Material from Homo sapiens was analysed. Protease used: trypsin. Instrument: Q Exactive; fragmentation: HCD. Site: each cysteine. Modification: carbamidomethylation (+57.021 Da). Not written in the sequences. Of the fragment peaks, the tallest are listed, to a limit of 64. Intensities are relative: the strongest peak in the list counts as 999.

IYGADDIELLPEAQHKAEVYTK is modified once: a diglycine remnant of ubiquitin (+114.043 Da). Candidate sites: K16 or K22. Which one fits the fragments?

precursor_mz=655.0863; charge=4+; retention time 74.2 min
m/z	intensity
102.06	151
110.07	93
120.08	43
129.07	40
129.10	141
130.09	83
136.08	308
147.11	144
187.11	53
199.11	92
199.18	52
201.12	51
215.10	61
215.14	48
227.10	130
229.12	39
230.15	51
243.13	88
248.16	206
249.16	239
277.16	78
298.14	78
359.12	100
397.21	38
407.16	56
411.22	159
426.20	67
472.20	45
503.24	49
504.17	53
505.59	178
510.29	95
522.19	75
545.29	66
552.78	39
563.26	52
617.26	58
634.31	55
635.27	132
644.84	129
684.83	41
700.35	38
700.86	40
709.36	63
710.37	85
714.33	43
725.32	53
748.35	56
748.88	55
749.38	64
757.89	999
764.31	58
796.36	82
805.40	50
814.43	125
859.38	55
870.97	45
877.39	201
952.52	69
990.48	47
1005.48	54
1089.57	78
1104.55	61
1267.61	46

Fits K16, not K22: y1 at 147.11, y2 at 248.16 and y3 at 411.22. The site is K16, and the peptide is written IYGADDIELLPEAQHK[+114.0429]AEVYTK.

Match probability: 99%
Explained peaks: imm. E = 102.06; imm. H = 110.07; int GA = 129.07; y1-H2O = 129.10; y1-NH3 = 130.09; imm. Y = 136.08; y1 = 147.11; int PE-CO = 199.11; int DI-CO = 201.12; int IE-CO = 215.14; int PE = 227.10; int DI = 229.12; y2-H2O = 230.15; int IE = 243.13; y2 = 248.16; a2 = 249.16; b2 = 277.16; int PEA = 298.14; int GADD = 359.12; int YGAD = 407.16; y3 = 411.22; int PEAQ = 426.20; y12^3 = 505.59; y4 = 510.29; y8^2 = 545.29; int PEAQH = 563.26; b6-H2O = 617.26; b6 = 635.27; y10^2 = 644.84; y11-H2O^2 = 700.35; y11-H2O^2 13C = 700.86; y11^2 = 709.36; y6 = 710.37; b7 = 748.35; y12-H2O^2 = 748.88; y12-H2O^2 13C = 749.38; y12^2 = 757.89; int PEAQHK[+114.0429] = 805.40; y13^2 = 814.43; b8-H2O = 859.38; y14^2 = 870.97; b8 = 877.39; y7 = 952.52; b9 = 990.48; y8 = 1089.57